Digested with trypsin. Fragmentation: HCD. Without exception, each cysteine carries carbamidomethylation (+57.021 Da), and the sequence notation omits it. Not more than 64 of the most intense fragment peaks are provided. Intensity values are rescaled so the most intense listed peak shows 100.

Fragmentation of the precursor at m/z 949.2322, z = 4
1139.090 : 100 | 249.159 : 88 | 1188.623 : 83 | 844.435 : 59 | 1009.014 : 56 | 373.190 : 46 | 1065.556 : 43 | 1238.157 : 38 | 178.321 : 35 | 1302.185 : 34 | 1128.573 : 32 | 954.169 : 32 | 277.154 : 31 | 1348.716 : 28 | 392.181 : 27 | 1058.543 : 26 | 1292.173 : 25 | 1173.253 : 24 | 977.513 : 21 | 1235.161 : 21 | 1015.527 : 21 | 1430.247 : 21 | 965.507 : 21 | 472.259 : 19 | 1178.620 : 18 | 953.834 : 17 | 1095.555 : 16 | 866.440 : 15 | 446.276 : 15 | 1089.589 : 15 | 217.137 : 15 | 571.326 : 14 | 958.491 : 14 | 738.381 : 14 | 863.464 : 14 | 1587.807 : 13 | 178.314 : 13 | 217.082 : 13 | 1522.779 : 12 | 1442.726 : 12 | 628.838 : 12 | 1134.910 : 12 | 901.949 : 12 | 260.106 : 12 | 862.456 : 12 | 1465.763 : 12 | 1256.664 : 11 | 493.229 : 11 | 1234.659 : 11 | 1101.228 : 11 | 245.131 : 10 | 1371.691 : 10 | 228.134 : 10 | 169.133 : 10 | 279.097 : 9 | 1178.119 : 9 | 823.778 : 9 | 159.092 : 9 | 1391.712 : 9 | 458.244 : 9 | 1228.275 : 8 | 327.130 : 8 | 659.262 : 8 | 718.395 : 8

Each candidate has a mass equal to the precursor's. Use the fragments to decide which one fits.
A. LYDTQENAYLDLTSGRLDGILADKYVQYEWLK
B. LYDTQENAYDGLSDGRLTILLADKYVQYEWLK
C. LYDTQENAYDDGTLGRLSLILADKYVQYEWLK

A fits best. b and y ions matched: 27 for A, 23 for B and 23 for C.

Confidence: secure
Peaks accounted for: 159.09 = immonium W, 217.08 = int(DT), 228.13 = int(VQ), 249.16 = a2, 277.15 = b2, 279.10 = int(YD), 392.18 = b3, 446.28 = y3, 493.23 = b4, 628.84 = y9^2, 738.38 = y5, 863.46 = y14^2, 866.44 = y6, 953.83 = y24^3, 954.17 = y24^3 13C, 965.51 = y7, 977.51 = y16^2, 1015.53 = y26^3, 1058.54 = y27^3, 1101.23 = y28^3, 1128.57 = y8, 1134.91 = y29^3, 1173.25 = y30^3, 1178.12 = y20^2, 1178.62 = y20^2 13C, 1234.66 = y21^2, 1235.16 = y21^2 13C, 1256.66 = y9, 1292.17 = y22^2, 1348.72 = y23^2, 1371.69 = y10, 1430.25 = y24^2, 1442.73 = y11, 1465.76 = y25^2, 1522.78 = y26^2
Probable second peptide in the scan: IMQVVFITLDPERDTPEILNNYVK, charge 3, m/z 949.84; its peaks: 245.13 = b2, 373.19 = b3, 472.26 = b4, 571.33 = b5, 718.40 = b6, 1089.59 = y9